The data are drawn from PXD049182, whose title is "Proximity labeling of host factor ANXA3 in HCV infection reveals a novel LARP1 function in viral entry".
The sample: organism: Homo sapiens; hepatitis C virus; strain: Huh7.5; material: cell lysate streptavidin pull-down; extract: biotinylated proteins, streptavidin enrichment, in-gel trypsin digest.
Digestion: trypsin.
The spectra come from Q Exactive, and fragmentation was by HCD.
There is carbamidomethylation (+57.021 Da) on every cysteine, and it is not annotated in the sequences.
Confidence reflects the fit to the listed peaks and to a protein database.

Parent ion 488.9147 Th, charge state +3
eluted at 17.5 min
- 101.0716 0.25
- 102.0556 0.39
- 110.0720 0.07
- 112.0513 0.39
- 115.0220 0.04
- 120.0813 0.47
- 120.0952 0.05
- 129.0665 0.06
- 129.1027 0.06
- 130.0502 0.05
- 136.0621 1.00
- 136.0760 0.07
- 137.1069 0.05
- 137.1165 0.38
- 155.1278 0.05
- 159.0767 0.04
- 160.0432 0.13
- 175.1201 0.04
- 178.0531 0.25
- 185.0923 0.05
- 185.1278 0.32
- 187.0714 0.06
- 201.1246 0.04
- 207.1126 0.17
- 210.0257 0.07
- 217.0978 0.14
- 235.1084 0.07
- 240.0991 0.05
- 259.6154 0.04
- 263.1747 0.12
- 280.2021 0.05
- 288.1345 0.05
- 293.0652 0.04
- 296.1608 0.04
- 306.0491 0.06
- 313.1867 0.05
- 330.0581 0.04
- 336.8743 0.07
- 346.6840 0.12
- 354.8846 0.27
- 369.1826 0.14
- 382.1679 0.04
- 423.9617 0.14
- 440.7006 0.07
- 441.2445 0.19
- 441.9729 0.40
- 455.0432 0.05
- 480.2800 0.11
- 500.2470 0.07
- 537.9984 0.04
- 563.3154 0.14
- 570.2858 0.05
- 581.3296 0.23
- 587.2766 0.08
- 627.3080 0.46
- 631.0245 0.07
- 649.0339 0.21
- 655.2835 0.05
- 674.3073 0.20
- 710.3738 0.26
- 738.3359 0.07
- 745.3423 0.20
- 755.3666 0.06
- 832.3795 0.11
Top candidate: LR(+10)AETEQGEQQR(+10)
Posterior probability: 99%
Elemental formula: C45[13C]12H97N13[15N]8O23; Calculated mass: 1463.7232 Da; Intensity explained: 33%; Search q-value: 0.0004; Protein: Plectin (PLEC, Q15149); Protein positions: 1855-1866; Measured neutral mass: 1463.722 Da; Order not shown by the fragments: L1-R2, A3-E4
Matched peaks: 627.31 y5 | 102.06 immonium E | 185.13 y1 | 710.37 b6 | 101.07 immonium Q | 581.33 b5 | 441.24 y3 | 369.18 y6-H2O++ | 563.32 b5-H2O | 263.17 b2-NH3 | 346.68 b6-H2O++ | 480.28 b4 | 738.34 y6-NH3 | 755.37 y6 | 313.19 y2 | 280.20 b2 | 570.29 y4 | 296.16 y2-NH3